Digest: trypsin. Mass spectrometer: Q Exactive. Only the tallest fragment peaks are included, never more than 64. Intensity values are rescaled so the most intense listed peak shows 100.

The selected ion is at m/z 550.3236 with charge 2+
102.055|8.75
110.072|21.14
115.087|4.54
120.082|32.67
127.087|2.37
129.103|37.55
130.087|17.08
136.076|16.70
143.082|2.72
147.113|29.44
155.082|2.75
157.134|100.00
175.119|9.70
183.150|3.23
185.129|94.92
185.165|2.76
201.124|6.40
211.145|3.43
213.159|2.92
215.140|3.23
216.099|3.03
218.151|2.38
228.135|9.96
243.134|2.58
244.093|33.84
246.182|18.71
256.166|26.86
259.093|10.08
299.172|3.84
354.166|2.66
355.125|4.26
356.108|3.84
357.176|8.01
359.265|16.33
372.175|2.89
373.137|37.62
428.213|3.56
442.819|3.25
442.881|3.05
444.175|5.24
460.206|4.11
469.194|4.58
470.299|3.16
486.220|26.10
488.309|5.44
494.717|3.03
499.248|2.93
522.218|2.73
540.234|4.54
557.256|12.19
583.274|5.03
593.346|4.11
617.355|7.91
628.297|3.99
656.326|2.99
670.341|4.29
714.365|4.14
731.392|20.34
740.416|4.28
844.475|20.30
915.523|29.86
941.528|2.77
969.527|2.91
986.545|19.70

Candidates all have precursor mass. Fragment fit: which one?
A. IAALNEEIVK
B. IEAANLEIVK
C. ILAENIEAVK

Candidate A.

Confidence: 99%
Identified fragments: 147.113 = y_1 | 246.182 = y_2 | 359.265 = y_3 | 488.309 = y_4 | 617.355 = y_5 | 731.392 = y_6 | 844.475 = y_7 | 915.523 = y_8 | 986.545 = y_9 | 185.129 = b_2 | 256.166 = b_3 | 129.103 = y_1-H2O | 130.087 = y_1-NH3 | 470.299 = y_4-H2O | 714.365 = y_6-NH3 | 969.527 = y_9-NH3 | 157.134 = a_2 | 115.087 = int(AA-CO) | 143.082 = int(AA) | 185.165 = int(IV-CO) | 213.159 = int(IV) | 215.140 = int(EI-CO) | 216.099 = int(NE-CO) | 228.135 = int(LN) | 243.134 = int(EI) | 244.093 = int(NE) | 259.093 = int(EE) | 299.172 = int(ALN) | 354.166 = int(EEI-H2O) | 355.125 = int(NEE-H2O) | 357.176 = int(LNE) | 372.175 = int(EEI) | 373.137 = int(NEE) | 428.213 = int(ALNE) | 486.220 = int(LNEE) | 102.055 = imm. E